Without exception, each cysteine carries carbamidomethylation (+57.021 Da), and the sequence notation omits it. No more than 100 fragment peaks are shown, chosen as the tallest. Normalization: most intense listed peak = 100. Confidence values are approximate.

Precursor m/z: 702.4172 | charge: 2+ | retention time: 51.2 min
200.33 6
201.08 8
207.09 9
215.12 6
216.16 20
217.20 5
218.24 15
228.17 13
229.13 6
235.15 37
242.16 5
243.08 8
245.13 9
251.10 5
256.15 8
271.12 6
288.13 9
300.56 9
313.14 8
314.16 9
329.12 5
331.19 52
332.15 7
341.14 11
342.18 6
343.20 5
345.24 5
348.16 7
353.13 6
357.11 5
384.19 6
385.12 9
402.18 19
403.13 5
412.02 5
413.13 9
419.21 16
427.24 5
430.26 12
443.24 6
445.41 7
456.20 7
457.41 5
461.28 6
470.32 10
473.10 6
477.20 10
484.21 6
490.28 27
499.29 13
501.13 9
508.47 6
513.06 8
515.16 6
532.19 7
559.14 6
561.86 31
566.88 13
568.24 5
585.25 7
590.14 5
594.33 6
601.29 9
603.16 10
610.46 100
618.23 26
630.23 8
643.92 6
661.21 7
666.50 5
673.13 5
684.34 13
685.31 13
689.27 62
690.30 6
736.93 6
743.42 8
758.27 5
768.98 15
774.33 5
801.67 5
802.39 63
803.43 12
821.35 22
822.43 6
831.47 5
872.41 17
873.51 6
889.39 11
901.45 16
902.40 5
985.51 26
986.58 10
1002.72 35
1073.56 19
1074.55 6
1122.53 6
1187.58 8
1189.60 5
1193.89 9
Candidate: ALPHLELALDLAK
Estimated probability: 0.99
Precursor mass error: +1.0 ppm | Matched intensity: 30% | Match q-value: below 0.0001 | Protein: Response regulator aspartate phosphatase A (rapA, Q00828) | Species: Bacillus subtilis | Measured neutral mass: 1402.820 Da | Residues whose order the peaks leave open: A1-L2, A8-D10, A12-K13
Labelled peaks: y2 (218.24); y3 (331.19); y7 (743.42); y8 (872.41); y9 (985.51); y10 (1122.53); y10 2+ (561.86); y11 2+ (610.46); b4 (419.21); b7 (774.33); b10 (1073.56); y2-NH3 (201.08); y3-H2O (313.14); y3-NH3 (314.16); b4-NH3 (402.18); b4-NH3 M+1 (403.13); y8 M+1 (873.51); y9 M+1 (986.58); b10 M+1 (1074.55)

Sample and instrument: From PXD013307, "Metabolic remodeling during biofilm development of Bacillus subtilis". organism=Bacillus subtilis subsp. subtilis NCIB 3610 = ATCC 6051 = DSM 10. Recorded for this sample: strain: NCIB 3610; material: pellicle biofilm cells; time: 32 h. Proteolytic enzyme: trypsin. Dissociation method: HCD. Expect fragment mass errors of up to 0.5 m/z.